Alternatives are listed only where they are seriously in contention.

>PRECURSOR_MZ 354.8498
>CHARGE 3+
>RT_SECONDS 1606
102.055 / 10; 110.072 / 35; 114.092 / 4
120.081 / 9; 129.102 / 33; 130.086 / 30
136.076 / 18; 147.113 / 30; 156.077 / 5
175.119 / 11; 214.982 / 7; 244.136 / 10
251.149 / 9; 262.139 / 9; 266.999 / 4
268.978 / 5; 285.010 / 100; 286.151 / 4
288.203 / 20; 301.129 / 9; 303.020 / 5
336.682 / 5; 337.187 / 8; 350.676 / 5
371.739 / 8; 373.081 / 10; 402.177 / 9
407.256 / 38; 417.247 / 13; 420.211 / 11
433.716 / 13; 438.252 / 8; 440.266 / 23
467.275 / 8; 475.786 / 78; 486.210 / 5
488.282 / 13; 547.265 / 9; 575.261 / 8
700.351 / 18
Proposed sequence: ERMSAAELR (probable)
Intensity explained: 14%
Bond coverage: 5 of 8
From protein: Unconventional myosin-XVIIIa (Myo18a, Q9JMH9)
Organism: Mus musculus
Measured neutral mass: 1061.528 Da
Annotated peaks:
175.119 y1
288.203 y2
417.247 y3
488.282 y4
286.151 b2
575.261 b5
486.210 b4-H2O
102.055 a1
547.265 a5

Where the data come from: Sample species: Mus musculus. Sample conditions: strain: C57BL/10J; extract: SDS lysate, MED FASP LysC and trypsin digest. Proteins were cut into peptides with trypsin. Acquired on Q Exactive HF with HCD.